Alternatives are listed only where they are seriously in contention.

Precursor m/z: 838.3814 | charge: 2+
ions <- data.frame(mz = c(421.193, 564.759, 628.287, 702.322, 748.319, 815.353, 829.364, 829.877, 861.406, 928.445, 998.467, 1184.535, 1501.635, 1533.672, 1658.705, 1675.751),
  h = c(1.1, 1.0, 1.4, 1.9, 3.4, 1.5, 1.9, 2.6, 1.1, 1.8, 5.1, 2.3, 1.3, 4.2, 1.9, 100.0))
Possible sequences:
1. AAMFAGEHINNTEDR (0.99)
Modifications: none; Formula: C69H106N22O25S; Calculated monoisotopic mass: 1674.7420 Da; Precursor mass error: +3.7 ppm; Protein: Glucose-6-phosphate isomerase (pgi, Q57F73); Protein positions: 79-93; Organism: Brucella abortus; Stretches of unproven order: M3-F4, G6-E7, N10-D14
Identified fragments: 748.319 = y6, 861.406 = y7, 998.467 = y8, 1184.535 = y10, 628.287 = y11²⁺, 1533.672 = y13, 421.193 = b4, 815.353 = b8, 928.445 = b9, 1501.635 = b14, 829.364 = p-H2O²⁺, 829.877 = p-NH3²⁺, 1675.751 = p

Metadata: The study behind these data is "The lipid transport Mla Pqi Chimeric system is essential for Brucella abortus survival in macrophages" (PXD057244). The sample was prepared from Brucella abortus. Proteolytic enzyme: trypsin. Acquisition was done on timsTOF Pro.